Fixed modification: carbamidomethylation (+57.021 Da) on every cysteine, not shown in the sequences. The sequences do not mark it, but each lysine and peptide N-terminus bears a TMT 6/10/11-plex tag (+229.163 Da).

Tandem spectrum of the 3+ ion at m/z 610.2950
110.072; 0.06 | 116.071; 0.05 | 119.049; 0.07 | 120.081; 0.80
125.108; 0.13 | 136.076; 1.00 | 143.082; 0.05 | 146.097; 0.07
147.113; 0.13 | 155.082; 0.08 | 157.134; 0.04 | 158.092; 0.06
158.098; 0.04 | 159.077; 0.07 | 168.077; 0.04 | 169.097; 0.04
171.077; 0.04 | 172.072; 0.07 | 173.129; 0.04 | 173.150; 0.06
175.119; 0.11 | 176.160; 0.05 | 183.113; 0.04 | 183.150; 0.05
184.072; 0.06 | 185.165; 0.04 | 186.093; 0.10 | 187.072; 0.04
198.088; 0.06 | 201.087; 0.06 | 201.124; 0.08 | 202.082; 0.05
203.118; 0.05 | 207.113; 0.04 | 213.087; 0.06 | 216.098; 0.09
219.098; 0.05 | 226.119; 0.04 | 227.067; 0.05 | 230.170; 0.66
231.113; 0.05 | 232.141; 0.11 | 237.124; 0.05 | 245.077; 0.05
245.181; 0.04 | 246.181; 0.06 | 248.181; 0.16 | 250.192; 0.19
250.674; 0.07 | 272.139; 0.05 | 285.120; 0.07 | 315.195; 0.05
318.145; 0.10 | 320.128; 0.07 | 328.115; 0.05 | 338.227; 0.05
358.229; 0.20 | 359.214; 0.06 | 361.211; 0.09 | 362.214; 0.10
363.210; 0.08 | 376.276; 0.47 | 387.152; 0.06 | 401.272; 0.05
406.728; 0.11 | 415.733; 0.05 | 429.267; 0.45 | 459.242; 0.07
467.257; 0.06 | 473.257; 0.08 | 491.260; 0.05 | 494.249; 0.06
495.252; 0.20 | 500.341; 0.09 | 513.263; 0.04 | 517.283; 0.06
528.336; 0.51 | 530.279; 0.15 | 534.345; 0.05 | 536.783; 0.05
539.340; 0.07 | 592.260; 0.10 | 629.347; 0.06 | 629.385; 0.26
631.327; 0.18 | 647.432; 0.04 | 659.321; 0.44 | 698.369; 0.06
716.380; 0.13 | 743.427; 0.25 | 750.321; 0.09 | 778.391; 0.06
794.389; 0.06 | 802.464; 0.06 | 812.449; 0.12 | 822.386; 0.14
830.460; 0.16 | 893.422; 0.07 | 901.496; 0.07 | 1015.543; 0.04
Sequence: DNLGSVTYSAMNDGR, 99%
Modified residues: only the fixed ones | Formula: C72[13C]4H122N21[15N]O28S | Calculated mass: 1827.8624 Da | Mass error: +0.4 ppm | Intensity explained: 20% | Cleavages seen: 6 of 14 | Organism: Drosophila melanogaster | Stretches of unproven order: D1-N2, L3-G4, V6-Y8, S9-D13
Assignments:
| m/z | ion |
|---|---|
| 175.119 | y1 |
| 232.141 | y2 |
| 750.321 | y7 |
| 459.242 | b2 |
| 629.347 | b4 |
| 716.380 | b5 |
| 158.092 | y1-NH3 |
| 698.369 | b5-H2O |
| 136.076 | imm(Y) |
| 230.170 | whole tag |

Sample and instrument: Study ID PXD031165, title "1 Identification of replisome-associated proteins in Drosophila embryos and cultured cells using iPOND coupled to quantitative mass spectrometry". The sample was taken from Drosophila melanogaster. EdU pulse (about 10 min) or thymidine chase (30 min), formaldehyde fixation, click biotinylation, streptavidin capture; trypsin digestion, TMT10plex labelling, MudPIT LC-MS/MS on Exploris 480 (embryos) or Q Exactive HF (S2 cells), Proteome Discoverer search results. Experimental condition: extract: iPOND streptavidin pull-down of EdU-labelled nascent chromatin; multiplexed conditions: EdU pulse and thymidine chase replicates. The sample was digested using trypsin. The technique used to fragment the peptides was HCD.